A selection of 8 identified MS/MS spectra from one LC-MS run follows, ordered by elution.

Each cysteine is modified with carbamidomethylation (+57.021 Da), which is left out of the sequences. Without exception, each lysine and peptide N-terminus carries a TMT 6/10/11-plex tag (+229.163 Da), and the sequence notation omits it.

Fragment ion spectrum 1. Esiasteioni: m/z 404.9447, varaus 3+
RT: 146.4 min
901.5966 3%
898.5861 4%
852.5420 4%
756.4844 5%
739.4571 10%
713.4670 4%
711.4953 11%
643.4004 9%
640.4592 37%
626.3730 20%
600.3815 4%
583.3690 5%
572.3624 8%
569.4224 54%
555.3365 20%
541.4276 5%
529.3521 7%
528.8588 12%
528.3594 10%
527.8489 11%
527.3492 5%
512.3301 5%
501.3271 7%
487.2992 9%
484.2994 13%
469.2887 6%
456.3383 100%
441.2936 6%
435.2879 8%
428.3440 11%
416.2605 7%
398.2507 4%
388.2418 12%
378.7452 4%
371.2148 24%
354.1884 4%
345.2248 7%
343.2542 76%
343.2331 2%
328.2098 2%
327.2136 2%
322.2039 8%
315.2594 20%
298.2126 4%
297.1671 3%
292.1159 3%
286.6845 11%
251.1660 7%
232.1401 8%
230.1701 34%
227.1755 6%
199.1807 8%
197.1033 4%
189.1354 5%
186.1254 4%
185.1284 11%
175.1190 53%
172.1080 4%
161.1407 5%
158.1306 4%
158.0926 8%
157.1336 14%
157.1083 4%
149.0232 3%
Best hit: LLLAALGRR as its M+1 isotope - confident, 99%
Molecular formula: C52[13C]4H103N16[15N]O12; Calculated monoisotopic mass: 1210.8077 Da; Bonds covered: 7 of 8; Taxon: Homo sapiens; Precursor neutral mass: 1211.812 Da (M+1 peak)
Ion assignments: 157.1083 is y1-H2O+, 157.1336 is LA-CO internal, 158.0926 is y1-NH3+, 175.1190 is y1+, 185.1284 is LA internal, 199.1807 is LL-CO internal, 227.1755 is LL internal, 230.1701 is intact tag, 251.1660 is y4++, 286.6845 is y5++, 298.2126 is LLA internal, 315.2594 is a1+, 322.2039 is y6++, 327.2136 is LGR internal, 343.2542 is b1+, 371.2148 is y3-NH3+, 378.7452 is y7++, 388.2418 is y3+, 398.2507 is ALGR internal, 428.3440 is a2+, 435.2879 is y8++, 456.3383 is b2+, 484.2994 is y4-NH3+, 501.3271 is y4+, 541.4276 is a3+, 555.3365 is y5-NH3+, 569.4224 is b3+, 572.3624 is y5+, 626.3730 is y6-NH3+, 640.4592 is b4+, 643.4004 is y6+, 711.4953 is b5+, 739.4571 is y7-NH3+, 756.4844 is y7+, 852.5420 is y8-NH3+

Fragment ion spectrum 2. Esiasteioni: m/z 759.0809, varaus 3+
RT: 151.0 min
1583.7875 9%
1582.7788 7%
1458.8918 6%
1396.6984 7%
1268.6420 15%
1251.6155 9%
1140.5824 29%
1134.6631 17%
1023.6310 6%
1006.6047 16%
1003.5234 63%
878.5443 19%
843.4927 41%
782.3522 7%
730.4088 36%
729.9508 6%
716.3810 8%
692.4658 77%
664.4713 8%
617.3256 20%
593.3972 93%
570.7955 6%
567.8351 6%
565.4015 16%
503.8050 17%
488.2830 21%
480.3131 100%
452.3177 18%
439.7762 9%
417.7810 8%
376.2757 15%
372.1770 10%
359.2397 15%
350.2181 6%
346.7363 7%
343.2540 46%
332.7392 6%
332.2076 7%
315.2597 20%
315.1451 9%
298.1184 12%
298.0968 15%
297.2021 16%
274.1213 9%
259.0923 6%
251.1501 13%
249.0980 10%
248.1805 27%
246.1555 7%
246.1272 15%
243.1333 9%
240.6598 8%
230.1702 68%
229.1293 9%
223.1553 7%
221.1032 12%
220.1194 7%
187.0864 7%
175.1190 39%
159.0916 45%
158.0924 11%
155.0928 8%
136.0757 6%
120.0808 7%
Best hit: LHLVWQQHCIIEEIAR as its M+1 isotope - confident, 99%
Molecular formula: C100[13C]4H165N28[15N]O26S; Calculated monoisotopic mass: 2273.2306 Da; Bonds covered: 15 of 15; Taxon: Homo sapiens; Precursor neutral mass: 2274.221 Da (M+1 peak)
Ion assignments: 158.0924 is y1-NH3+, 159.0916 is imm W, 175.1190 is y1+, 223.1553 is HL-CO internal, 229.1293 is y2-NH3+, 230.1702 is intact tag, 240.6598 is b2++, 243.1333 is IE internal, 246.1272 is CI-CO internal, 246.1555 is y2+, 251.1501 is HL internal, 259.0923 is EE internal, 274.1213 is CI internal, 297.2021 is b3++, 298.0968 is HC internal, 315.1451 is WQ internal, 315.2597 is a1+, 343.2540 is b1+, 346.7363 is b4++, 350.2181 is HLV internal, 359.2397 is y3+, 372.1770 is IEE internal, 439.7762 is b5++, 452.3177 is a2+, 480.3131 is b2+, 488.2830 is y4+, 503.8050 is b6++, 565.4015 is a3+, 567.8351 is b7++, 570.7955 is y9++, 593.3972 is b3+, 617.3256 is y5+, 664.4713 is a4+, 692.4658 is b4+, 716.3810 is b9++, 730.4088 is y6+, 843.4927 is y7+, 878.5443 is b5+, 1003.5234 is y8+, 1006.6047 is b6+, 1134.6631 is b7+, 1140.5824 is y9+, 1251.6155 is y10-NH3+, 1268.6420 is y10+, 1396.6984 is y11+, 1582.7788 is y12+, 1583.7875 is y12+ iso1

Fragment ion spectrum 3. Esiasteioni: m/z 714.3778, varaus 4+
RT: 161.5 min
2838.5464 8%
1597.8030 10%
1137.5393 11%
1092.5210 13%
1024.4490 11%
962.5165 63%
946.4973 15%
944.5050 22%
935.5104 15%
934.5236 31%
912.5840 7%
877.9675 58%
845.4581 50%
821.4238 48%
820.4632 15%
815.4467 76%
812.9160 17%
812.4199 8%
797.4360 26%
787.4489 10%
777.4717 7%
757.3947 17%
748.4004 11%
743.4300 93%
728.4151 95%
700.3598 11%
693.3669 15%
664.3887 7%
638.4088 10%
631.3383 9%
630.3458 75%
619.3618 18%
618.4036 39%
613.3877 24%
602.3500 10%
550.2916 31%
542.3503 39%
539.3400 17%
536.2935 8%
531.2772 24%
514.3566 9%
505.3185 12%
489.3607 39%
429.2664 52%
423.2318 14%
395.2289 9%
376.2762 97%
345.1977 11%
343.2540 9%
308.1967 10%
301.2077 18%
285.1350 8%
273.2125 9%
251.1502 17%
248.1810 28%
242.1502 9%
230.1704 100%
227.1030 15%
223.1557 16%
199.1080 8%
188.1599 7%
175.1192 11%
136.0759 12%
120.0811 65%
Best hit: AQLADSFHLQQFFRDSDELK as its M+1 isotope - confident, 99%
Molecular formula: C123[13C]8H199N31[15N]2O38; Calculated monoisotopic mass: 2852.4863 Da; Bonds covered: 15 of 19; Taxon: Homo sapiens; Precursor neutral mass: 2853.482 Da (M+1 peak)
Ion assignments: 120.0811 is imm F, 223.1557 is HL-CO internal, 230.1704 is intact tag, 242.1502 is QL internal, 251.1502 is HL internal, 273.2125 is a1+, 285.1350 is FH internal, 301.2077 is b1+, 376.2762 is y1+, 429.2664 is b2+, 489.3607 is y2+, 514.3566 is a3+, 542.3503 is b3+, 550.2916 is b8++, 613.3877 is b4+, 618.4036 is y3+, 631.3383 is y13+++, 693.3669 is y9++, 728.4151 is b5+, 757.3947 is y10++, 787.4489 is a6+, 797.4360 is b6-H2O+, 812.4199 is y11-H2O++, 812.9160 is y11-NH3++, 815.4467 is b6+, 820.4632 is y5+, 821.4238 is y11++, 877.9675 is y12++, 934.5236 is a7+, 944.5050 is b7-H2O+, 946.4973 is y13++, 962.5165 is b7+

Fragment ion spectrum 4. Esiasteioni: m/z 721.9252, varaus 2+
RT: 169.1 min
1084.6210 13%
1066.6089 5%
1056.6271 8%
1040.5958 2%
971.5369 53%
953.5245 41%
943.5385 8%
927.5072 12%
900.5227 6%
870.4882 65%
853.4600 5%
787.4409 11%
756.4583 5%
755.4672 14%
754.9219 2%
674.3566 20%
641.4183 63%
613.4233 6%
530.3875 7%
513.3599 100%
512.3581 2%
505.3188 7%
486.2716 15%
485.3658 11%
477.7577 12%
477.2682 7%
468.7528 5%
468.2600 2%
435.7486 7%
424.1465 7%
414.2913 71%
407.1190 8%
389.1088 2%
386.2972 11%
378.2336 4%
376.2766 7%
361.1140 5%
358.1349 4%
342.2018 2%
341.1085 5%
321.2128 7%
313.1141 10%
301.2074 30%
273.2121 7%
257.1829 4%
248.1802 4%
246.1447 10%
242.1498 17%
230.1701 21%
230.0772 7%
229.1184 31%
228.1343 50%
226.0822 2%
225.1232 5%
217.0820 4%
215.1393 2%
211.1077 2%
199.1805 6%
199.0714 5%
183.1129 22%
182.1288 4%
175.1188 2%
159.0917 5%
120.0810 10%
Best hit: ALVQNDTLLQV - confident, 99%
Molecular formula: C61[13C]4H112N15[15N]O20; Calculated monoisotopic mass: 1441.8343 Da; Bonds covered: 9 of 10; Taxon: Homo sapiens; Precursor neutral mass: 1441.836 Da; Termini: one end was not made by the enzyme
Ion assignments: 199.0714 is DT-H2O internal, 215.1393 is TL internal, 217.0820 is DT internal, 228.1343 is y2-H2O+, 229.1184 is y2-NH3+, 230.0772 is ND internal, 230.1701 is intact tag, 242.1498 is LQ internal, 246.1447 is y2+, 273.2121 is a1+, 301.2074 is b1+, 342.2018 is y3-NH3+, 358.1349 is QND internal, 386.2972 is a2+, 414.2913 is b2+, 485.3658 is a3+, 513.3599 is b3+, 613.4233 is a4+, 641.4183 is b4+, 755.4672 is b5+, 853.4600 is b6-NH3+, 870.4882 is b6+, 943.5385 is a7+, 953.5245 is b7-H2O+, 971.5369 is b7+, 1056.6271 is a8+, 1066.6089 is b8-H2O+, 1084.6210 is b8+

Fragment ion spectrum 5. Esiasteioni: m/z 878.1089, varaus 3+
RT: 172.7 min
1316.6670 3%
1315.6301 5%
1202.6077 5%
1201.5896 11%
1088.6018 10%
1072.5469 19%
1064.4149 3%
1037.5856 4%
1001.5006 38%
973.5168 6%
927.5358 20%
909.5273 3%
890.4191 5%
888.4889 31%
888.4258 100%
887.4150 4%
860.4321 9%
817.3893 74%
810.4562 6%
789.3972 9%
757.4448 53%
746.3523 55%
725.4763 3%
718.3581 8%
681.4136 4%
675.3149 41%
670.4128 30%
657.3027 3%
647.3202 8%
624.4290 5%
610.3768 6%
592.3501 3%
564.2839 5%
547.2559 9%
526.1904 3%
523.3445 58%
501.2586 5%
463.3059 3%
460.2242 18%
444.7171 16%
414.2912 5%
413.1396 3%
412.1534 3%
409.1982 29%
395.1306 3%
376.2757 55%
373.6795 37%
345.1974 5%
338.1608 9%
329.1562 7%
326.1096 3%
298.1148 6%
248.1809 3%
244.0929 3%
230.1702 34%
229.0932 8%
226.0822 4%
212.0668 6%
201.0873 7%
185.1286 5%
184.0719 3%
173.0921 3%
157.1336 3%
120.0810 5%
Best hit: DDSQAAAIAENNNSIMSFFK as its M+1 isotope - fairly confident, 95%
Molecular formula: C108[13C]8H181N27[15N]2O38S; Calculated monoisotopic mass: 2630.3052 Da; Bonds covered: 16 of 19; Taxon: Homo sapiens; Precursor neutral mass: 2631.305 Da (M+1 peak)
Ion assignments: 120.0810 is imm F, 157.1336 is AI-CO internal, 173.0921 is AE-CO internal, 185.1286 is AI internal, 201.0873 is AE internal, 226.0822 is EN-H2O internal, 229.0932 is NN internal, 230.1702 is intact tag, 244.0929 is EN internal, 345.1974 is b1+, 376.2757 is y1+, 460.2242 is b2+, 523.3445 is y2+, 547.2559 is b3+, 647.3202 is a4+, 657.3027 is b4-H2O+, 670.4128 is y3+, 675.3149 is b4+, 718.3581 is a5+, 746.3523 is b5+, 757.4448 is y4+, 789.3972 is a6+, 817.3893 is b6+, 860.4321 is a7+, 888.4258 is b7+, 888.4889 is y5+, 1072.5469 is b9+, 1088.6018 is y7+, 1201.5896 is b10+, 1315.6301 is b11+

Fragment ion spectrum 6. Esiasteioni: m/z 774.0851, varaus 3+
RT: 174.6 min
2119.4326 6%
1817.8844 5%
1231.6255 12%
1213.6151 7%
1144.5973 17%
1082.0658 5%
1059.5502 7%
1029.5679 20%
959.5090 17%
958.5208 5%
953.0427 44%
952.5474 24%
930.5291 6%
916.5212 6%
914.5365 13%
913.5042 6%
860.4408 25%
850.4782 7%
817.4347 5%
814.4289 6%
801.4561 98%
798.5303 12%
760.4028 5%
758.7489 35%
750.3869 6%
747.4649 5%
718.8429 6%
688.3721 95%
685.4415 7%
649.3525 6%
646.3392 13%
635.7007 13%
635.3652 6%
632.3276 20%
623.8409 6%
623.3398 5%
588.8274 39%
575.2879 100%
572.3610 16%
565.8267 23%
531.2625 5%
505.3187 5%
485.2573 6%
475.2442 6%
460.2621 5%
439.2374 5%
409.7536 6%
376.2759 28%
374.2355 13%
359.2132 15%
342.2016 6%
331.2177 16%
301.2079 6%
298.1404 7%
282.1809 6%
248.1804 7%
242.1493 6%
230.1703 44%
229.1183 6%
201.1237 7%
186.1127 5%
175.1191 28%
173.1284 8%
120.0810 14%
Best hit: ETDLLLDDSLVS(fo)IFGNRR - fairly confident, 90%
Molecular formula: C98[13C]4H167N26[15N]O34; Calculated monoisotopic mass: 2319.2273 Da; Bonds covered: 13 of 17; Taxon: Homo sapiens; Precursor neutral mass: 2319.233 Da
Ion assignments: 120.0810 is imm F, 173.1284 is SL-CO internal, 175.1191 is y1+, 201.1237 is SL internal, 229.1183 is DL internal, 230.1703 is intact tag, 331.2177 is y2+, 342.2016 is DLL internal, 359.2132 is b1+, 439.2374 is y7++, 460.2621 is b2+, 475.2442 is FGNR internal, 485.2573 is y4-NH3+, 575.2879 is b3+, 588.8274 is y10++, 632.3276 is y5-NH3+, 646.3392 is y11++, 649.3525 is y5+, 688.3721 is b4+, 760.4028 is y13++, 801.4561 is b5+, 860.4408 is y7-NH3+, 914.5365 is b6+, 958.5208 is y8-H2O+, 959.5090 is y8-NH3+, 1029.5679 is b7+, 1144.5973 is b8+, 1213.6151 is b9-H2O+, 1231.6255 is b9+

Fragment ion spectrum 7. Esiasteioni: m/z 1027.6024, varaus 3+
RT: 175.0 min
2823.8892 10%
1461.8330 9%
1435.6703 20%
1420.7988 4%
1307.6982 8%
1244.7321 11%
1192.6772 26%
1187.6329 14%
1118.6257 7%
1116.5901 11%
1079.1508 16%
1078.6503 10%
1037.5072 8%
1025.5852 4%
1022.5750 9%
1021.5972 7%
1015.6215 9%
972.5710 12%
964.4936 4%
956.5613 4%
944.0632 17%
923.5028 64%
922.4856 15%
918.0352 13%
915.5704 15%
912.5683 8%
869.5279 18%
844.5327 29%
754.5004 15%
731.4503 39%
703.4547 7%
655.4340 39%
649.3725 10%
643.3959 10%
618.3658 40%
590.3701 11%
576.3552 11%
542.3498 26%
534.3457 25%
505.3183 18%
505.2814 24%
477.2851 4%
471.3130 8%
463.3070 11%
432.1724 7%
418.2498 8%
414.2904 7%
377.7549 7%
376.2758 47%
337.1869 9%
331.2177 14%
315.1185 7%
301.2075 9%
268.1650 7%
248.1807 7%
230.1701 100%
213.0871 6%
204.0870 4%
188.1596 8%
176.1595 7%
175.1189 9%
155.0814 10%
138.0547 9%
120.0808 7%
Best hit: TSSIIIALTDGKLDGLVPSYAEK as its M+2 isotope - confident, 99%
Molecular formula: C131[13C]12H239N28[15N]3O42; Calculated monoisotopic mass: 3077.7833 Da; Bonds covered: 17 of 22; Taxon: Homo sapiens; Precursor neutral mass: 3079.785 Da (M+2 peak)
Ion assignments: 230.1701 is intact tag, 331.2177 is b1+, 376.2758 is y1+, 418.2498 is b2+, 477.2851 is a3+, 505.2814 is b3+, 505.3183 is y2+, 576.3552 is y3+, 590.3701 is a4+, 618.3658 is b4+, 643.3959 is DGKL internal, 703.4547 is a5+, 731.4503 is b5+, 844.5327 is b6+, 915.5704 is b7+, 918.0352 is y13++, 923.5028 is y6+, 944.0632 is b14++, 972.5710 is b15++, 1022.5750 is y7+, 1078.6503 is b17++, 1079.1508 is b17++ iso1, 1118.6257 is y8-NH3+, 1192.6772 is y9+, 1244.7321 is b10+, 1307.6982 is y10+, 1420.7988 is y11+

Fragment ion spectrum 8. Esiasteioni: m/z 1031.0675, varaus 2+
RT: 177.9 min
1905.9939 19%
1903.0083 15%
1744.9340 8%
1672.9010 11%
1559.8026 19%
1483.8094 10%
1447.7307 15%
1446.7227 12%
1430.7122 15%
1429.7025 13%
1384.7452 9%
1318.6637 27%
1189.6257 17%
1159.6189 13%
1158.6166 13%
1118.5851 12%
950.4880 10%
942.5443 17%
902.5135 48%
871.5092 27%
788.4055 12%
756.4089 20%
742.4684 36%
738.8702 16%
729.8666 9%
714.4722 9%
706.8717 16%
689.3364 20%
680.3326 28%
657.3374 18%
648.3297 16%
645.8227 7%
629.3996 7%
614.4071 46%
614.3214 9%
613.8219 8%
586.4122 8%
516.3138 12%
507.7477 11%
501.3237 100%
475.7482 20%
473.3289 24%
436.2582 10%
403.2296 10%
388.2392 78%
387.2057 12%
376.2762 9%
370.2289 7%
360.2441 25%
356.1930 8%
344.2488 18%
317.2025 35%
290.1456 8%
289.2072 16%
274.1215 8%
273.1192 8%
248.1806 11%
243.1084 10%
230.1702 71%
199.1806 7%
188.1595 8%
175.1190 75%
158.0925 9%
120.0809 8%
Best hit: SALLQEATDCLILLDR as its M+1 isotope - confident, 99%
Molecular formula: C86[13C]4H155N22[15N]O29S; Calculated monoisotopic mass: 2059.1186 Da; Bonds covered: 13 of 15; Taxon: Homo sapiens; Precursor neutral mass: 2060.120 Da (M+1 peak)
Ion assignments: 158.0925 is y1-NH3+, 175.1190 is y1+, 230.1702 is intact tag, 273.1192 is y2-NH3+, 274.1215 is CL internal, 289.2072 is a1+, 290.1456 is y2+, 317.2025 is b1+, 360.2441 is a2+, 370.2289 is b2-H2O+, 387.2057 is CLI internal, 388.2392 is b2+, 403.2296 is y3+, 473.3289 is a3+, 501.3237 is b3+, 516.3138 is y4+, 586.4122 is a4+, 614.4071 is b4+, 629.3996 is y5+, 714.4722 is a5+, 742.4684 is b5+, 871.5092 is b6+, 902.5135 is y7+, 942.5443 is b7+, 1118.5851 is y9+, 1158.6166 is b9+, 1159.6189 is b9+ iso1, 1189.6257 is y10+, 1429.7025 is y12-NH3+, 1430.7122 is y12-NH3+ iso1, 1446.7227 is y12+, 1447.7307 is y12+ iso1, 1559.8026 is y13+, 1672.9010 is y14+

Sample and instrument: The specimen is from Homo sapiens. Sample details: material: lung tissue; clinical group: never-smoker lung adenocarcinoma without EGFR or ALK alteration; extract: tryptic peptides, high-pH reversed-phase fraction, global proteome; fraction: 20. The proteins were cleaved with trypsin. Spectra were recorded on Q Exactive using HCD fragmentation.